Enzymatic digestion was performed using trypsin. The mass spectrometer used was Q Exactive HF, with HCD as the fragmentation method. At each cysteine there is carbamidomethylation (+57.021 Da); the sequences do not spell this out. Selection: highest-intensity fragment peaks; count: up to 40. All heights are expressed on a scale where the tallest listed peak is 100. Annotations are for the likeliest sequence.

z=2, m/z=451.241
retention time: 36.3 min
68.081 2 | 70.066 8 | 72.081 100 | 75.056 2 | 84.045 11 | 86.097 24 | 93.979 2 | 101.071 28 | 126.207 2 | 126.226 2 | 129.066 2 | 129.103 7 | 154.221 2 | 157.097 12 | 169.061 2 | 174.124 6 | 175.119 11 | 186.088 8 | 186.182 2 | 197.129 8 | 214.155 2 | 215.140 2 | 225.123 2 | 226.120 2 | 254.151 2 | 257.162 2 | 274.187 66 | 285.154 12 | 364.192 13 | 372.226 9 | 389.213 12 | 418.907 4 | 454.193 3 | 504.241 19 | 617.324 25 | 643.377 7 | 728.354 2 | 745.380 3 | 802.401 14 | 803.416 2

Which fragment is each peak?
y1 +R (175.12), y2 +V (274.19), y3 +D (389.21), y4 +D (504.24), y5 +L (617.32), y6 +Q (745.38), y7 +G (802.40), b2 +VG (157.10), b3 +Q (285.15), y6-NH3 (728.35), y6-H2O(2+) (364.19), a2 (129.10), a3 (257.16), int(GQ) (186.09), Imm-V (72.08), Imm-Q-NH3 (84.05), Imm-L/I (86.10), Imm-Q (101.07)

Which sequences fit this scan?
1) VGQLDDVR (prob. 99%)

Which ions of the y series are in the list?
y1, y2, y3, y4, y5, y6 and y7.